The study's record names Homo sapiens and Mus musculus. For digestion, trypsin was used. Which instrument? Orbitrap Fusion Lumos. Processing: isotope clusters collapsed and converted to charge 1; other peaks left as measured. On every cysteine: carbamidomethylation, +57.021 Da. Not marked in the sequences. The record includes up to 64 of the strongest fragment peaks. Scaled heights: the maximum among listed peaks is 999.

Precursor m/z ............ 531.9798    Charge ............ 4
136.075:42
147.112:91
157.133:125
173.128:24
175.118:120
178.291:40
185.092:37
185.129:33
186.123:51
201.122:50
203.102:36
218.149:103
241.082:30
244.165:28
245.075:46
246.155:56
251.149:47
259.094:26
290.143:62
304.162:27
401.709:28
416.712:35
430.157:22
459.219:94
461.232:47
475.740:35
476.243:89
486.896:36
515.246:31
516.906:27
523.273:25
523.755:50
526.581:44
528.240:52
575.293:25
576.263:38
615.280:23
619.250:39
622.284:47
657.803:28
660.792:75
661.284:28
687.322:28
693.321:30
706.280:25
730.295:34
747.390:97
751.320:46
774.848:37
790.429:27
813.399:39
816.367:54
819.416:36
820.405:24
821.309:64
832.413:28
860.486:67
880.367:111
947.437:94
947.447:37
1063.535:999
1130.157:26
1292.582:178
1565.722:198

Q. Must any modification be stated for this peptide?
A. No, there is none to report.

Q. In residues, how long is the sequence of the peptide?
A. The peptide is 21 residues long.

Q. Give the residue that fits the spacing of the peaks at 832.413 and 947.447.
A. Peak-to-peak difference 115.034; matches aspartate (D), residue mass 115.027.

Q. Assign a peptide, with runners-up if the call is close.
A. KGTGDCSDEEVDGKADGADAK (secure, 99%)

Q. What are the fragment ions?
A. y1 (147.112) | y2 (218.149) | y5 (461.232) | y6 (576.263) | y9 (832.413) | y9^2 (416.712) | y10 (947.447) | y11^2 (523.755) | b2 (186.123) | b5 (459.219) | b6 (619.250) | b7 (706.280) | b8 (821.309) | y2-NH3 (201.122) | y11-NH3^2 (515.246)